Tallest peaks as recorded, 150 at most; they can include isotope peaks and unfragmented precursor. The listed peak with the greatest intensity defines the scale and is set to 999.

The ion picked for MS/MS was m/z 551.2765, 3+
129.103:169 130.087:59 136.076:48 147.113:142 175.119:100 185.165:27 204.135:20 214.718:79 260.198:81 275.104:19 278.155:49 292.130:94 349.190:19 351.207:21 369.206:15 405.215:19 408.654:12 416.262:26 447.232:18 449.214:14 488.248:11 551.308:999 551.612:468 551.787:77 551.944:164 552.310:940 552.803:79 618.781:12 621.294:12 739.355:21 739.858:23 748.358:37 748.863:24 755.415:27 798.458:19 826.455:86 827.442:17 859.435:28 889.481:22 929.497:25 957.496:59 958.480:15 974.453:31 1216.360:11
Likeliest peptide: RYEATSGGEREIQR
Certainty: 0.90
PTMs: none
Calculated mass: 1650.8074 Da
Intensity explained: 8%
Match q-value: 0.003
Protein match: 26S proteasome regulatory subunit 4 homolog (PF3D7_1008400, Q8IJW0)
Residues: 302-315
Neutral mass: 1650.808 Da
Annotated peaks: 175.119 y1, 416.262 y3, 351.207 y5 2+, 748.358 y13 2+, 449.214 b3, 621.294 b5, 618.781 b11 2+, 739.355 b13 2+, 739.858 y13-NH3 2+, 136.076 immonium Y, 748.863 y13 2+ isotope

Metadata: The sample was sourced from Plasmodium falciparum 3D7. Sample details: strain: 3D7. The peptides come from proteins digested with trypsin. The instrument was Q Exactive HF-X, and the fragmentation method was HCD.